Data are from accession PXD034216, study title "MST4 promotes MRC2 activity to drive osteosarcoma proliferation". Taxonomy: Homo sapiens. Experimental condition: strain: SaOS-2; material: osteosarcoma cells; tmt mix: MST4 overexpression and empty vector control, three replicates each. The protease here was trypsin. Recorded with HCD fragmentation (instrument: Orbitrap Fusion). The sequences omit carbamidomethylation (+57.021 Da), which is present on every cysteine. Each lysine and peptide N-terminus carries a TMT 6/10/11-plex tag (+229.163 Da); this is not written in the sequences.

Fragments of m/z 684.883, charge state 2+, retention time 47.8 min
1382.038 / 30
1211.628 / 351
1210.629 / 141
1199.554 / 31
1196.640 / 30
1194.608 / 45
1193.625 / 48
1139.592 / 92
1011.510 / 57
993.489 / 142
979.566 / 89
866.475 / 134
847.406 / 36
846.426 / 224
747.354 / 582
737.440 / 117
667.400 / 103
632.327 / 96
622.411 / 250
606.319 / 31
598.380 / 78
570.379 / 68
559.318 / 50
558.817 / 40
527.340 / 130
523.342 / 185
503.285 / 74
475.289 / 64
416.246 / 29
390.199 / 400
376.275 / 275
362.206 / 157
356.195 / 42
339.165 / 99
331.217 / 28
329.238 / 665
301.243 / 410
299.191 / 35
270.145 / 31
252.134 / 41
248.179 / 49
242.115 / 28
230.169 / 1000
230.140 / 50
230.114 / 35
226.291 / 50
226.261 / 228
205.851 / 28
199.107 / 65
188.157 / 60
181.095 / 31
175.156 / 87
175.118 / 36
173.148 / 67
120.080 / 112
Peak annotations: 376.275 -> y1 +K, 523.342 -> y2 +F, 622.411 -> y3 +V, 737.440 -> y4 +D, 866.475 -> y5 +E, 979.566 -> y6 +I, 390.199 -> b1 +C, 503.285 -> b2 +I, 632.327 -> b3 +E, 747.354 -> b4 +D, 846.426 -> b5 +V, 993.489 -> b6 +F, 362.206 -> a1, 475.289 -> a2, 120.080 -> F immonium, 230.169 -> intact tag
Match: CIEDVFK, probability 99%
Modified residues: only the fixed ones
Formula: C56[13C]8H103N11[15N]2O17S
Monoisotopic mass: 1367.7525 Da
Explained intensity: 52%
Bonds covered: 6 of 6
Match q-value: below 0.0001
Protein match: Transport and Golgi organization protein 6 homolog (TANGO6, Q9C0B7)
Taxon: Homo sapiens
Order taken from the database: none